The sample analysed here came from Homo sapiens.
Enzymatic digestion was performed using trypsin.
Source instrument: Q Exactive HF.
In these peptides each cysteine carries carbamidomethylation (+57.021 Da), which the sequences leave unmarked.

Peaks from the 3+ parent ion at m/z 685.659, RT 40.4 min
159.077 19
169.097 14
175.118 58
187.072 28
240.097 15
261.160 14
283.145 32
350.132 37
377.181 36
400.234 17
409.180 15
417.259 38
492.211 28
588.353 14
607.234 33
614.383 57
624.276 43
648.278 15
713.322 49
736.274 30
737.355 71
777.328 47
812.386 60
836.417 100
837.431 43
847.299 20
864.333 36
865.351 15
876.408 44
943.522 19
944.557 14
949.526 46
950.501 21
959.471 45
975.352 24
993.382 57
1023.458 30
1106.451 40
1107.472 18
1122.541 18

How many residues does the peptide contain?
Length: 19 residues.

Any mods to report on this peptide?
No modification to report.

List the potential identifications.
GSHGGLDIVIIEQEDDSDR
Assignment confidence: secure, 99%
Runners-up: none close

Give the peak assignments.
{"y1 +R": 175.12, "y3 +SD": 377.18, "y4 +D": 492.21, "y5 +D": 607.23, "y6 +E": 736.27, "y7 +Q": 864.33, "y8 +E": 993.38, "y9 +I": 1106.45, "b7": 624.28, "b8 +I": 737.36, "b9 +V": 836.42, "b10 +I": 949.53, "y7-NH3": 847.30, "y8-H2O": 975.35}

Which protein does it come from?
Semenogelin-1 (SEMG1, P04279), residues 429 to 447.